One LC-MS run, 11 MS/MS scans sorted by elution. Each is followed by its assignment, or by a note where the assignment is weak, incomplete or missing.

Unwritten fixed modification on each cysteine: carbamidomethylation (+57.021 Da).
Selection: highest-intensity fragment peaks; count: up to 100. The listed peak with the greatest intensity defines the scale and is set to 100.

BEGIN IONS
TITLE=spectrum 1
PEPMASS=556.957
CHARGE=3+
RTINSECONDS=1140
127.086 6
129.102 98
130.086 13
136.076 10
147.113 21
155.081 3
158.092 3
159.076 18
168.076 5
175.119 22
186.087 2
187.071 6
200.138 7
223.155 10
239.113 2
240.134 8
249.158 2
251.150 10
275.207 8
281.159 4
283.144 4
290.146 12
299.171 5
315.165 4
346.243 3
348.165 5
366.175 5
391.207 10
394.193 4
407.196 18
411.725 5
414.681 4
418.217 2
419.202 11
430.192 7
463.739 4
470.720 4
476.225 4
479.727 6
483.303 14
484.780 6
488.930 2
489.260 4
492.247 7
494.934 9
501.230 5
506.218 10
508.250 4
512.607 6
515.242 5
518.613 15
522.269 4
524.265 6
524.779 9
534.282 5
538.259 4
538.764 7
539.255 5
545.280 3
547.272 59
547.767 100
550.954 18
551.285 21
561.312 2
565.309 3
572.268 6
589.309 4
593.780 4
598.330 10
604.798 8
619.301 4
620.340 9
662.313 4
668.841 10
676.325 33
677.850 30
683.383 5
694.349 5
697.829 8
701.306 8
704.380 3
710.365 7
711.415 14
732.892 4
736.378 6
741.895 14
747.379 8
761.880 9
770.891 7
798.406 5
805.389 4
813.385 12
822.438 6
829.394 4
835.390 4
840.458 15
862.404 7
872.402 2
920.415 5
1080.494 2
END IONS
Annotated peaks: no assignments
Peptide matches: unassigned

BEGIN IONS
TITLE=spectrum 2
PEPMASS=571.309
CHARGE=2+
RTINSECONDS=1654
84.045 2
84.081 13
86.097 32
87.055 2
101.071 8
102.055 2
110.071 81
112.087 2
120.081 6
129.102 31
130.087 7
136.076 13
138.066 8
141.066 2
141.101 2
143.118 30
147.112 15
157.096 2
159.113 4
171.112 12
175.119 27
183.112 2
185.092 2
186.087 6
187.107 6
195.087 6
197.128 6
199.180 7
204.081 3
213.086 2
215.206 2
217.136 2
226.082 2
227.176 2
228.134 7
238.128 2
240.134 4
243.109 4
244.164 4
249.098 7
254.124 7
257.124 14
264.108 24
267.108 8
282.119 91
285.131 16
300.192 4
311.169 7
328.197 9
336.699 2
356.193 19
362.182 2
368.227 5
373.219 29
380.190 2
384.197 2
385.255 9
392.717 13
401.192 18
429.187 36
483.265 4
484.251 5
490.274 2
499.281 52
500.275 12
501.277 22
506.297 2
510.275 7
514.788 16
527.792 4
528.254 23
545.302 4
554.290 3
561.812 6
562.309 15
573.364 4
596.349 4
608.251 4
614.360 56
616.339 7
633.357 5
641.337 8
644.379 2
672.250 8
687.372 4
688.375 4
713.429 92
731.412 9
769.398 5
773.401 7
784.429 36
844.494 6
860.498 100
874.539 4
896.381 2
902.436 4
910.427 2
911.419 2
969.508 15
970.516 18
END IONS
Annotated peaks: no assignments
Peptide matches: unassigned
Several fragments fit a peptide of similar m/z: AVGGAPAAAAVER (2+, m/z 570.31): 171.11 = b2+ | 175.12 = y1+ | 228.13 = b3+ | 356.19 = b5+ | 545.30 = y5+ | 616.34 = y6+ | 784.43 = y8+ | 969.51 = y11+

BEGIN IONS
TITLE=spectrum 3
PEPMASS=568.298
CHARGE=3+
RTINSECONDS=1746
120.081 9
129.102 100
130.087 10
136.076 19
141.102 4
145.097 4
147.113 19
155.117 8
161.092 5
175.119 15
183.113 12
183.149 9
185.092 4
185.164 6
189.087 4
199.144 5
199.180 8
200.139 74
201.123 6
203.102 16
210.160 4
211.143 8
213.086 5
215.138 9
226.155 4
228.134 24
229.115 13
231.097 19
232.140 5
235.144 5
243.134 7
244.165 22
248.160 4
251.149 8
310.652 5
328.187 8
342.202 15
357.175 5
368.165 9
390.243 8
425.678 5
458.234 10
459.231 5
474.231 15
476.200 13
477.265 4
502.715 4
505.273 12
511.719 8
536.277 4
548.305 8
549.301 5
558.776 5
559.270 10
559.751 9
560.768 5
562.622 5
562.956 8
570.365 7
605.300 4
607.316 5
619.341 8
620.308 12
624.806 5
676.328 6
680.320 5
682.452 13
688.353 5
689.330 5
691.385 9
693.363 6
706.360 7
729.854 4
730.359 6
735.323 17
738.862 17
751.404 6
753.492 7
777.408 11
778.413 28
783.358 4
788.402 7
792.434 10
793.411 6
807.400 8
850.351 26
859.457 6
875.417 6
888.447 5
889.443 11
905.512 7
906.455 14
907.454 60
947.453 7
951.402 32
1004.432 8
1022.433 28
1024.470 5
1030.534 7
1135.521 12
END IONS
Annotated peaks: 147.11 = y1+ | 244.17 = y2+ | 947.45 = y8+ | 474.23 = y8++ | 688.35 = y12++ | 730.36 = b14++ | 129.10 = y1-H2O+ | 130.09 = y1-NH3+ | 226.16 = y2-H2O+ | 235.14 = y4-H2O++ | 793.41 = y15-H2O++ | 562.62 = prec-NH3+++ | 562.96 = prec-NH3+++ M+1
Peptide matches:
* VNGGITITMTNNDKPK | possible
Further peaks fit a co-eluting peptide: KVVEILATDDDDRSK (3+, m/z 568.63): 390.24 = y3+ | 505.27 = y4+ | 735.32 = y6+ | 850.35 = y7+ | 1022.43 = y9+ | 1135.52 = y10+

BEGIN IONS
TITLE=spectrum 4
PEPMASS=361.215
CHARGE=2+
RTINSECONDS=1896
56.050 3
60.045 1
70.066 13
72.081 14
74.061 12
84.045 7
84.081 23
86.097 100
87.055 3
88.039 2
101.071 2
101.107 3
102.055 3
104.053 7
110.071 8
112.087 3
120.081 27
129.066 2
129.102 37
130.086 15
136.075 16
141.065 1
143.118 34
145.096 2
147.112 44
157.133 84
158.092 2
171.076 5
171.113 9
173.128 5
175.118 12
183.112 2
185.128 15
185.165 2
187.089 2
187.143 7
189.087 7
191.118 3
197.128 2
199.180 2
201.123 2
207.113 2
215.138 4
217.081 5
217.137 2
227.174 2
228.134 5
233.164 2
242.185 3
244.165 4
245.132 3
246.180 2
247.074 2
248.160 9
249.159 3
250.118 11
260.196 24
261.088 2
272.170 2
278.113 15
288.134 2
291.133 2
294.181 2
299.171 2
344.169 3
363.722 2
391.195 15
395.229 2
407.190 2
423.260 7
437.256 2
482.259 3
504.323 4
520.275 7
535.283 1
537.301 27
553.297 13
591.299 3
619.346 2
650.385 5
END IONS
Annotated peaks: no assignments
Peptide matches: unknown

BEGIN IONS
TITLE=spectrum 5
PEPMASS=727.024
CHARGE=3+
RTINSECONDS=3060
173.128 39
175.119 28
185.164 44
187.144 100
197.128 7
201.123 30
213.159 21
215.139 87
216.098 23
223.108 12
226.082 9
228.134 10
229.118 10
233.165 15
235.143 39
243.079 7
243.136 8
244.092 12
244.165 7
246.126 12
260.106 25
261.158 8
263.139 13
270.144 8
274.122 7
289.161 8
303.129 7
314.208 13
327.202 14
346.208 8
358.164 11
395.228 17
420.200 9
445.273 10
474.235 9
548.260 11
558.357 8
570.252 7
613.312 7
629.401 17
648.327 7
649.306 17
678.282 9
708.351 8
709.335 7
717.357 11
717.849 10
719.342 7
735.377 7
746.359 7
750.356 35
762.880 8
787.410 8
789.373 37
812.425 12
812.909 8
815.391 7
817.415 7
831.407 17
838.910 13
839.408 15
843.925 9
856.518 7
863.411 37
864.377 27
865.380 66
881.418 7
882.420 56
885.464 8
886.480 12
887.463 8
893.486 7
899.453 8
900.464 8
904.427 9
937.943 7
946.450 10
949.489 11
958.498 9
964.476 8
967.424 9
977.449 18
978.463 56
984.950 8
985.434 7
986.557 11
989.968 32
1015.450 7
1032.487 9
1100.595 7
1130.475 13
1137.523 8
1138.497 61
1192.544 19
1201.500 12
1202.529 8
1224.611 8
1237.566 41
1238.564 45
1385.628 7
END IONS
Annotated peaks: 175.12 = y1+ | 904.43 = y8+ | 789.37 = y14++ | 838.91 = y15++ | 882.42 = y16++ | 946.45 = y17++ | 989.97 = y18++ | 201.12 = b2+ | 937.94 = y17-NH3++ | 270.14 = b3-H2O+ | 173.13 = a2+ | 839.41 = y15++ M+1
Peptide matches:
* SLSQSVSSLDRDDEEAATLR | probable
Elemental formula: C87H147N27O38; Matched intensity: 17%
Further peaks fit a co-eluting peptide: VINEPTAAALAYGM[+15.9949]DKTEDR (3+, m/z 727.69): 213.16 = b2+ | 327.20 = b3+ | 648.33 = y5+ | 1130.48 = y9+ | 1385.63 = y12+

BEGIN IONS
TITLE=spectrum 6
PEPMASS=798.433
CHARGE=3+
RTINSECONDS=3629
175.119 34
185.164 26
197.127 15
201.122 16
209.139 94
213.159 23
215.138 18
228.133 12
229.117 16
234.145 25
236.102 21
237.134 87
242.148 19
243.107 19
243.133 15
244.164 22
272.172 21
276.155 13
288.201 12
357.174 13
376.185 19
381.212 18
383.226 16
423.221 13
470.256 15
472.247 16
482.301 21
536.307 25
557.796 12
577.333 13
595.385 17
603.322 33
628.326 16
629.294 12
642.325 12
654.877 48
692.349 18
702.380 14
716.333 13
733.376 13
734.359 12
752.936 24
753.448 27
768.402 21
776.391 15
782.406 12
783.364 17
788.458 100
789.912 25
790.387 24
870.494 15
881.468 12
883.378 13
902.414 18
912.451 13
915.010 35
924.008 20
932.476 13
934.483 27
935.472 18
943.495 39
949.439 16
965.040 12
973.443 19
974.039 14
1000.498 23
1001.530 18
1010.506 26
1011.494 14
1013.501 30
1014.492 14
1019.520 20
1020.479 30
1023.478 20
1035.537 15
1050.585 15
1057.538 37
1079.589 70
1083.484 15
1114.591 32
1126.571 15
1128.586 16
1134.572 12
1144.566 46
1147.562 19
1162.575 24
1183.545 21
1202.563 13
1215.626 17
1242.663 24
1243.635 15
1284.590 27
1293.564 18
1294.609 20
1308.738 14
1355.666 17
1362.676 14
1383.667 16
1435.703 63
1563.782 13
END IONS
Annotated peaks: no assignments
Peptide matches: none found

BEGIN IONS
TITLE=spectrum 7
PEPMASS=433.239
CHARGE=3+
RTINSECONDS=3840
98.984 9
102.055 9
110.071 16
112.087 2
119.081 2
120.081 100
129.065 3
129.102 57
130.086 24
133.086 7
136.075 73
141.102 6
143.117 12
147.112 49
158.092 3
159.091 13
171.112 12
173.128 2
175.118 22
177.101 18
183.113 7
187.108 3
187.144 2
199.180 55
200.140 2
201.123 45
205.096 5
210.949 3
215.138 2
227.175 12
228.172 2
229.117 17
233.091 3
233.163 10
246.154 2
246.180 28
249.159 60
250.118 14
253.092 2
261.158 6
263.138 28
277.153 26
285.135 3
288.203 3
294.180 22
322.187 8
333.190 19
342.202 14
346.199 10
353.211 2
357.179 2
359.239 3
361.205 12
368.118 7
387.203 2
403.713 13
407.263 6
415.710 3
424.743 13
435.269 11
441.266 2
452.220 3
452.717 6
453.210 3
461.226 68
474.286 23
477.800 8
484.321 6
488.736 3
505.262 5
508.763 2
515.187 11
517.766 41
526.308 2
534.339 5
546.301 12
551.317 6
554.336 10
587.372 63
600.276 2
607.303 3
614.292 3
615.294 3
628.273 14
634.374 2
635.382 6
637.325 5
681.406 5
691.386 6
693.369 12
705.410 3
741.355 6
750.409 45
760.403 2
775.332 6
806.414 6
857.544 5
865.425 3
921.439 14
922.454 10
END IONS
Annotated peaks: no assignments
Peptide matches: no peptide assigned

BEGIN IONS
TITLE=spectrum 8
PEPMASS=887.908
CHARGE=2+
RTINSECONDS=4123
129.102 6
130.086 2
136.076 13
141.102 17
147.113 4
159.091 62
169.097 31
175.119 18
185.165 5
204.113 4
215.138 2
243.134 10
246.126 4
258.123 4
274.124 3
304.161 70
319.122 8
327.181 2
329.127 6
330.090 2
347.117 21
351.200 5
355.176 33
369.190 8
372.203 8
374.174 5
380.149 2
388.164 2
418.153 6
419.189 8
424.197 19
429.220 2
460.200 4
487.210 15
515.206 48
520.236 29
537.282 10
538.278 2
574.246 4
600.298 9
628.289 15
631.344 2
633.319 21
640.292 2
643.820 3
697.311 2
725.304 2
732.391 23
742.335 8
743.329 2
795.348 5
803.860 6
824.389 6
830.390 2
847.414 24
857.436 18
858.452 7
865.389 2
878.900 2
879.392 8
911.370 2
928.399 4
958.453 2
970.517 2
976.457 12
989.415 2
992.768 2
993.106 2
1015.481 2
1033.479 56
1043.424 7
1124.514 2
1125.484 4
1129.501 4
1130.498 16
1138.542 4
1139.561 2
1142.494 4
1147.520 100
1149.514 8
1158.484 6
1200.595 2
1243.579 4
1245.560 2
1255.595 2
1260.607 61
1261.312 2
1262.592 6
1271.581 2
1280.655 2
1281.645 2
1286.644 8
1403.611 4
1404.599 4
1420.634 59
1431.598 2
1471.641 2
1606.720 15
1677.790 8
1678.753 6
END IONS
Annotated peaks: no assignments
Peptide matches: unidentified

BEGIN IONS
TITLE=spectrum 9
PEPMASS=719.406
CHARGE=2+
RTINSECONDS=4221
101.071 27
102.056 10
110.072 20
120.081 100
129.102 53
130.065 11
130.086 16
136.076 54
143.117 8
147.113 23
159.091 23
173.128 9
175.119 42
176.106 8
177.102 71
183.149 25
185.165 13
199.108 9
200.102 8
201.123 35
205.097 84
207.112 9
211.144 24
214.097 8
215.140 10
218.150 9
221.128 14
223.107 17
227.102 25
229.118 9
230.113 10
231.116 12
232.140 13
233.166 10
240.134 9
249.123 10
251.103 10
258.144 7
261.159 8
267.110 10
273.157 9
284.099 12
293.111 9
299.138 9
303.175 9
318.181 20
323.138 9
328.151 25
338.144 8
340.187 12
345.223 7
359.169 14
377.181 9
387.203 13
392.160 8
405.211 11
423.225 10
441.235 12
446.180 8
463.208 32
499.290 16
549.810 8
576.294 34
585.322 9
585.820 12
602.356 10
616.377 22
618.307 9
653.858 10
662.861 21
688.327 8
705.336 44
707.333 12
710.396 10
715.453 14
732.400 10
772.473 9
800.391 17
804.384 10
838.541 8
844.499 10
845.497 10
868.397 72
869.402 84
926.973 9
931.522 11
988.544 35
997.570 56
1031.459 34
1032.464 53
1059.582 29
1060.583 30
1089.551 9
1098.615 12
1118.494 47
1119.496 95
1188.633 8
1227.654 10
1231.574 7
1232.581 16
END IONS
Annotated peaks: 147.11 = y1+ | 218.15 = y2+ | 602.36 = y6+ | 997.57 = y10+ | 499.29 = y10++ | 1098.62 = y11+ | 549.81 = y11++ | 1227.65 = y12+ | 662.86 = y13++ | 211.14 = b2+ | 340.19 = b3+ | 441.24 = b4+ | 129.10 = y1-H2O+ | 130.09 = y1-NH3+ | 201.12 = y2-NH3+ | 585.32 = y6-NH3+ | 653.86 = y13-H2O++ | 423.23 = b4-H2O+ | 1089.55 = b11-H2O+ | 183.15 = a2+ | 710.40 = prec-H2O++ | 101.07 = Q immonium | 102.06 = E immonium
Peptide matches:
* LPETPQGIAAELAK | likely

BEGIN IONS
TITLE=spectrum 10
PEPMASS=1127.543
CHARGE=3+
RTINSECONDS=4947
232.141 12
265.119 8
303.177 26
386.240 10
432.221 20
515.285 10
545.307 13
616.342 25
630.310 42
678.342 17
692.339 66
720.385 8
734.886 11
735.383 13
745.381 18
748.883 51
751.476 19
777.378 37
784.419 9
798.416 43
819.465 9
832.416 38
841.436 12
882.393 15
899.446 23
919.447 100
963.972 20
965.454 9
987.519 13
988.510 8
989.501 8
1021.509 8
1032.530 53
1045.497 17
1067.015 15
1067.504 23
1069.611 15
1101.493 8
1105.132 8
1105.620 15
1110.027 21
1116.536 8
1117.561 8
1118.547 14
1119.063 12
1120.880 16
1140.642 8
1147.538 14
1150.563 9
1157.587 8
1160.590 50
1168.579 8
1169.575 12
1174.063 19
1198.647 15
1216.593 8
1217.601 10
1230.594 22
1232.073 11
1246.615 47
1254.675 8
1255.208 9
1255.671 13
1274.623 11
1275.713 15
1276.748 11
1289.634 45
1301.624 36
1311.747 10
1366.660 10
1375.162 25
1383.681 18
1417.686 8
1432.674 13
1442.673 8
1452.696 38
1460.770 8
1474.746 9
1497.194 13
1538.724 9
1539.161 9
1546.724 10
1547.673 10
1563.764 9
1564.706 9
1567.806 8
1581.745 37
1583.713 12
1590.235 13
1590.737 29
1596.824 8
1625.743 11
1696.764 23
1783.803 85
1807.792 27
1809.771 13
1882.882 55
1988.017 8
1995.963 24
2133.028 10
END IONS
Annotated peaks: no assignments
Peptide matches: unknown

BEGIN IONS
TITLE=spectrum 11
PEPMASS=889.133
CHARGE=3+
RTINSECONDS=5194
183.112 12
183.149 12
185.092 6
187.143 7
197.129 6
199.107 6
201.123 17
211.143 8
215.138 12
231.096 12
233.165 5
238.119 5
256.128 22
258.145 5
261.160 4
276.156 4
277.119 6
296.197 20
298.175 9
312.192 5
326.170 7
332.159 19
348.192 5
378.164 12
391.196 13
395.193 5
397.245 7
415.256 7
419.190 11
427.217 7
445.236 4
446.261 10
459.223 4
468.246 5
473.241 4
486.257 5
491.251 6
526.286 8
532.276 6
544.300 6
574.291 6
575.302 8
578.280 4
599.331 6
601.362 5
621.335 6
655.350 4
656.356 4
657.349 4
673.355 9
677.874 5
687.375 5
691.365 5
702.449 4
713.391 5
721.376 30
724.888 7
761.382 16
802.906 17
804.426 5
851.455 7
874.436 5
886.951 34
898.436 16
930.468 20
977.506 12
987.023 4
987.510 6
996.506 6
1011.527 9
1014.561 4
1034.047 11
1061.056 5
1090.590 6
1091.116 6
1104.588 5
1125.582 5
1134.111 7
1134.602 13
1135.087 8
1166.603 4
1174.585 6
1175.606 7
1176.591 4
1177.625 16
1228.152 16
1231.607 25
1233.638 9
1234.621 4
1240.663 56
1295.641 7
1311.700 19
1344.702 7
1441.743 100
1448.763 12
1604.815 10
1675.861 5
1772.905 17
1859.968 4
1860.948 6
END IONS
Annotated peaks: no assignments
Peptide matches: no reliable match

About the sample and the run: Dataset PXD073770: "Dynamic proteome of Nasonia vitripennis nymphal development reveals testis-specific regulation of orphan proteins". Organism: Nasonia vitripennis. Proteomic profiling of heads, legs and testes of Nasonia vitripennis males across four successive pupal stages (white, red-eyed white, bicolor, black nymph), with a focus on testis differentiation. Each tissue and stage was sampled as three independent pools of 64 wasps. The protease used was trypsin. The spectra were recorded on Q Exactive HF.